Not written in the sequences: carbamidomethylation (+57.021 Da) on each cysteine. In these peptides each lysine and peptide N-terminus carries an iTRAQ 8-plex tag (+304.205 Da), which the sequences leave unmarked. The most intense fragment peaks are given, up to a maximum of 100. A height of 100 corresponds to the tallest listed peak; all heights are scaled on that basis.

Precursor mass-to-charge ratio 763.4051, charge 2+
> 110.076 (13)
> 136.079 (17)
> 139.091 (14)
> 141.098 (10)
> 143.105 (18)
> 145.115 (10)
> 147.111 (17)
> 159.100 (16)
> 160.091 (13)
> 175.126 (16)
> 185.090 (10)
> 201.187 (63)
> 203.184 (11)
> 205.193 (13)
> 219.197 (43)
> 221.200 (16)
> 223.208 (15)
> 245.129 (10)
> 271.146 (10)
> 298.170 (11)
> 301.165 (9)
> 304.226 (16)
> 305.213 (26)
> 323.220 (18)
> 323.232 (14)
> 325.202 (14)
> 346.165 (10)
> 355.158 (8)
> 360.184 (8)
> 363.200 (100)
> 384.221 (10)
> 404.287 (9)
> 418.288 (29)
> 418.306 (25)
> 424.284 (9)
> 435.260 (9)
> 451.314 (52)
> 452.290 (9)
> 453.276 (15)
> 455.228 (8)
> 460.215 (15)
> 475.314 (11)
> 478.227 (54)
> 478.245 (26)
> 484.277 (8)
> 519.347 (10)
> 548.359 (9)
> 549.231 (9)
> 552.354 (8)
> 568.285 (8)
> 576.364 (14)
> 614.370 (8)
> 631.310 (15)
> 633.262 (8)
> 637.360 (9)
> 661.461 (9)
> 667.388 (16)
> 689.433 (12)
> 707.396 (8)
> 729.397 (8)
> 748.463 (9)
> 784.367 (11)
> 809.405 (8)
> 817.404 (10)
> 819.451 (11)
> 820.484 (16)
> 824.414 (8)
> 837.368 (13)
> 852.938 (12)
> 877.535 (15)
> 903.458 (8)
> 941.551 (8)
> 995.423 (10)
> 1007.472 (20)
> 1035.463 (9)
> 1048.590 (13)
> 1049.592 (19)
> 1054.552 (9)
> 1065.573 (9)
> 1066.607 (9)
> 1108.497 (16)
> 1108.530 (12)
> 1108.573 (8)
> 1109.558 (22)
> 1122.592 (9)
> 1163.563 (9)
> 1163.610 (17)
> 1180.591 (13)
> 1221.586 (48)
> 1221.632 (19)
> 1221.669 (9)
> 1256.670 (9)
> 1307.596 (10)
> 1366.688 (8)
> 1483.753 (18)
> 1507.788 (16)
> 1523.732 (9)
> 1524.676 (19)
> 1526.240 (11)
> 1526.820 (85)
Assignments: 363.200: y(3); 478.227: y(4); 837.368: y(7); 1007.472: y(9); 1108.530: y(10); 418.288: b(1); 519.347: b(2); 576.364: b(3); 689.433: b(4); 820.484: b(5); 1048.590: b(7); 1163.610: b(8); 245.129: y(2)-NH3; 346.165: y(3)-NH3; 460.215: y(4)-H2O; 548.359: a(3); 305.213: tag ion
Best candidate: LTGLMLDN(deam)TSR (high, 99%)
PTMs: deamidation on N8 | Formula: C57[13C]7H112N17[15N]O22S | Calculated monoisotopic mass: 1524.8124 Da | Precursor mass error: -11.0 ppm | Matched intensity: 24% | Cleavages seen: 7 of 10 | Protein: Enoyl reductase (ER) domain-containing protein (Ahy_B03g067565, A0A445A786) | Position in protein: 238-248

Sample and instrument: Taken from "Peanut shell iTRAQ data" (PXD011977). Species of origin: Arachis hypogaea. The sample: run type: fraction series; material: shell; extract: high-pH reversed-phase peptide fraction; itraq channels: mixed treatment conditions. Enzyme: trypsin. Data acquired on TripleTOF 5600.